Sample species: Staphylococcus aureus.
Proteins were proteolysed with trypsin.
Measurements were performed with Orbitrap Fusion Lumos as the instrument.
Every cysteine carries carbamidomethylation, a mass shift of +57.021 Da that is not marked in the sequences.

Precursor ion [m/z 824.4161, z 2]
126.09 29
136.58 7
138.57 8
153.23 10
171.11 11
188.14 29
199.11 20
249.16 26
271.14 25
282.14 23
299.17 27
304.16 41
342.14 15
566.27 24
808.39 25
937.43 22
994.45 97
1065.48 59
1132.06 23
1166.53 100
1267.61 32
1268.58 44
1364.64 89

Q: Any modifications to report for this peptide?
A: No, nothing to report.

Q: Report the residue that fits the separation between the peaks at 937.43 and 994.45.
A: Gap: 57.02 | Match: glycine (G) | Residue mass: 57.02

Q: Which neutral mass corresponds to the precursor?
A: (m/z − 1.00728) × 2 = 1646.818 Da.

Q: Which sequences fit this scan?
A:
- IGIPTTAGEIEFDER, 0.99

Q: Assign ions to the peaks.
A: 304.16: y2; 566.27: y4; 808.39: y6; 937.43: y7; 994.45: y8; 1065.48: y9; 1166.53: y10; 1364.64: y12; 171.11: b2; 199.11: internal PT

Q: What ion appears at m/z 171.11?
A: You are looking at b2 at m/z 171.11, which corresponds to the first 2 residues (IG), charge 1+.

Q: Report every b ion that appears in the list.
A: b2.